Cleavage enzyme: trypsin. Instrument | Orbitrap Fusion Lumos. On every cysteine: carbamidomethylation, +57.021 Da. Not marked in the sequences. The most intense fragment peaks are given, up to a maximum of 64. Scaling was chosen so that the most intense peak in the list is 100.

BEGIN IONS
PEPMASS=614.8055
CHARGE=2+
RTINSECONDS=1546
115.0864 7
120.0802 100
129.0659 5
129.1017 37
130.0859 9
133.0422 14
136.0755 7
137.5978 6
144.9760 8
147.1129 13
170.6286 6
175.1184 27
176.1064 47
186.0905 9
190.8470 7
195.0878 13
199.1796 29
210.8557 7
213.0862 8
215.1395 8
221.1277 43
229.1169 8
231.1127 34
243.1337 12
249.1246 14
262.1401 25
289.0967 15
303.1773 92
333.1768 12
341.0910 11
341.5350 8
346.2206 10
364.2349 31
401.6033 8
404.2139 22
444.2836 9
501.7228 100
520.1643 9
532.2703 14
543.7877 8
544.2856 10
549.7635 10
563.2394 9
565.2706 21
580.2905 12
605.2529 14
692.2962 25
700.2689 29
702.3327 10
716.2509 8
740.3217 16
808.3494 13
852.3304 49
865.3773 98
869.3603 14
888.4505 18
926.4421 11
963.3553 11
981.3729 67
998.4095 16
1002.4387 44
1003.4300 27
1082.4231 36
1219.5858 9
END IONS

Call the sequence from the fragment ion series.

In neutral form, the 2+ precursor at m/z 614.8055 has a mass of 1227.596 Da.

From a start of water plus a proton (19.018), the y ions read from the C-terminal end:
y1 175.1184: +156.1006 = R
y2 303.1773: +128.0589 = Q
y4 565.2706: +262.0933 = possibly D + F, or M + M (order not shown)
y6 808.3494: +243.0788 = possibly D + Q, or E + N (order not shown)
y7 865.3773: +57.0279 = G
y8 1002.4387: +137.0614 = H
Spacing between the final y ion and MH+: 226.17 = possibly L/I + L/I

Stepping through the b ions from the N-terminus, beginning from a proton (1.007):
b? 364.2349: +363.2276 = a stretch that the mass alone does not identify
b? 926.4421: +562.2072 = a stretch that the mass alone does not identify
From the last b ion up to MH+ less water: 284.15 = possibly Q + R (order not shown)

Result: {226.17}HG{243.0788}{262.0933}QR, incomplete where a mass is shown.

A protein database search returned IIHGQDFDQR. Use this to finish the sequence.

226.17 Da is II, whose residues add up to 226.168.
243.0788 Da is QD, whose residues add up to 243.086.
262.0933 Da is FD, whose residues add up to 262.095.
Whole peptide: calculated 1227.600 Da, measured 1227.596.

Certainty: 0.99
Peak labels: 175.12 [y1], 303.18 [y2], 565.27 [y4], 808.35 [y6], 865.38 [y7], 1002.44 [y8], 501.72 [y8++], 364.23 [b3], 926.44 [b8], 346.22 [b3-H2O], 199.18 [a2], 195.09 [HG internal], 120.08 [Imm-F]